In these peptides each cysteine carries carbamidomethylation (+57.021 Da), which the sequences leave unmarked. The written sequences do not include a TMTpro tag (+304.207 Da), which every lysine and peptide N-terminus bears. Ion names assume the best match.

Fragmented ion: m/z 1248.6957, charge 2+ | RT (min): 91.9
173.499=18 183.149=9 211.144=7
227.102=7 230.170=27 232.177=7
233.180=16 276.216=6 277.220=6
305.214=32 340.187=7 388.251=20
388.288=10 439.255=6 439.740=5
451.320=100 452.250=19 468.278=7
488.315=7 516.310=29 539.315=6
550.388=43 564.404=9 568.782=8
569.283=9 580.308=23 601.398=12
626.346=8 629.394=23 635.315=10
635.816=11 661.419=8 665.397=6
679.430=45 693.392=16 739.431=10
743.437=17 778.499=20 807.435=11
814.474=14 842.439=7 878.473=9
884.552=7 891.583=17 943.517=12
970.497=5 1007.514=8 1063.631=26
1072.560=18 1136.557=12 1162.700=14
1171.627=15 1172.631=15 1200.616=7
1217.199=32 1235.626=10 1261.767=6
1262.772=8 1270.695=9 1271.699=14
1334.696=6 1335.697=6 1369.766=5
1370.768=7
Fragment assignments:
305.214	tag ion
451.320	y1
452.250	b1
516.310	b2-64
550.388	y2
580.308	b2
629.394	b3-64
661.419	y3-18
665.397	a3
679.430	y3
693.392	b3
743.437	b4-64
778.499	y4
807.435	b4
814.474	b5-64
878.473	b5
891.583	y5
943.517	b6-64
1007.514	b6
1063.631	y7
1072.560	b7-64
1136.557	b7
1162.700	y8
1171.627	b8-64
1172.631	b8-64 M+1
1235.626	b8
1261.767	y9
1262.772	y9 M+1
1270.695	b9-64
1271.699	b9-64 M+1
1334.696	b9
1335.697	b9 M+1
1369.766	b10-64
1370.768	b10-64 M+1
Peptide: M(ox)QINAEEVVVGDLVEVK
Probability: 0.99
Other possibilities: none
Calculated monoisotopic mass: 2495.3802 Da
Precursor error: -1.4 ppm
Matched intensity: 67%
From protein: Sodium/potassium-transporting ATPase subunit alpha-2 (Atp1a2, P06686)
Taxon: Rattus norvegicus
Measured neutral mass: 2495.377 Da
Order not fixed by the main ion series: G11-D12

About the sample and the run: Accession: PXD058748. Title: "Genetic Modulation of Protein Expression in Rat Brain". Sample species: Rattus norvegicus. Brain proteomes of two parental rat strains and 29 HXB/BXH recombinant inbred strains were profiled by TMT-based proteomics to map genetic regulation of protein expression. Runs are fractions of pooled TMT-labelled samples, so individual strains are mixed within each run. Experimental condition: material: whole brain. Protease used: trypsin. How were the spectra acquired? On Orbitrap Fusion, using HCD.